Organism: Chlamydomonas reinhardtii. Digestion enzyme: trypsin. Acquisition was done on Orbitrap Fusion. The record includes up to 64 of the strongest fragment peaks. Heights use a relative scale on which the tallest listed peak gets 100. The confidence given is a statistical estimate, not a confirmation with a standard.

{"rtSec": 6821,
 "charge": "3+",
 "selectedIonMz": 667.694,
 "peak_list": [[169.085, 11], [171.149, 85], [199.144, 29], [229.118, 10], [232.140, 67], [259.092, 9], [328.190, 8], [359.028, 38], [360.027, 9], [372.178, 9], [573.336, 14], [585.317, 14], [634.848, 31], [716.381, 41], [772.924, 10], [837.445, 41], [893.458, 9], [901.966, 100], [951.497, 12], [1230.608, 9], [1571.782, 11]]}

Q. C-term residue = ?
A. R (arginine).

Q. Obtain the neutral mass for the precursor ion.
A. 2000.060 Da, calculated as (m/z − 1.00728) × 3.

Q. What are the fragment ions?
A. 901.966 = y15++ | 171.149 = a2+ | 232.140 = y2+ | 716.381 = y12++ | 837.445 = y14++ | 634.848 = y11++ | 199.144 = b2+ | 573.336 = y5+ | 585.317 = y10++ | 951.497 = y16++ | 772.924 = y13++ | 229.118 = internal VE | 259.092 = internal EE | 372.178 = internal EEL | 893.458 = y15-NH3++ | 328.190 = b3+

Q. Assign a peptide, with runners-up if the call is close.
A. VVEELYVVRPEDLIDGR (99%)

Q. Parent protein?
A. Tyrosine--tRNA ligase (CHLRE_13g606050v5, A8JAY5), residues 458 to 474.

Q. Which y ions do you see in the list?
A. y2, y5, y10, y11, y12, y13, y14, y15 and y16.

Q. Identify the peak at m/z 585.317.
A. Ion y10++ is the peak at m/z 585.317: the last 10 residues (VRPEDLIDGR), charge 2+.

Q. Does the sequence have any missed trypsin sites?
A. It has none.